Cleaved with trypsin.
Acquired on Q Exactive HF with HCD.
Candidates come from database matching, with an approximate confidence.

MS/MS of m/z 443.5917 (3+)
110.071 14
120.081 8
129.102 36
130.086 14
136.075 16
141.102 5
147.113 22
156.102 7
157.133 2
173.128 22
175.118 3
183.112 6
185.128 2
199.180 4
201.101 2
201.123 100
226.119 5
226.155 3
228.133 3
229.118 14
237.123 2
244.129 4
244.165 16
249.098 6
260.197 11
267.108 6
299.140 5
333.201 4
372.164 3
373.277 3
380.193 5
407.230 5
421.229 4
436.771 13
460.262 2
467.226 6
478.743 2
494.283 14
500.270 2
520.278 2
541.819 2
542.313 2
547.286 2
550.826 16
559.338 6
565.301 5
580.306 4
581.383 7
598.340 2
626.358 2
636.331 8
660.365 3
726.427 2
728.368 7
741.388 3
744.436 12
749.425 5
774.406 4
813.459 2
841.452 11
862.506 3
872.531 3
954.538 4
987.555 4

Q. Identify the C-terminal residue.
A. Lysine (K)

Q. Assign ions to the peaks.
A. 147.11 [y1]; 260.20 [y2]; 373.28 [y3]; 581.38 [y5]; 744.44 [y6]; 872.53 [y7]; 436.77 [y7++]; 987.56 [y8]; 494.28 [y8++]; 550.83 [y9++]; 229.12 [b2]; 478.74 [b8++]; 129.10 [y1-H2O]; 130.09 [y1-NH3]; 541.82 [y9-H2O++]; 542.31 [y9-NH3++]; 201.12 [a2]; 157.13 [int AI-CO]; 185.13 [int AI]; 244.13 [int DK]; 372.16 [int YHA]; 520.28 [int IDKY]; 110.07 [imm(H)]; 136.08 [imm(Y)]

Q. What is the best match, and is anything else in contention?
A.
1. DIIDKYHAIIK (99%)

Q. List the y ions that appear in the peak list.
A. y1, y2, y3, y5, y6, y7, y8 and y9.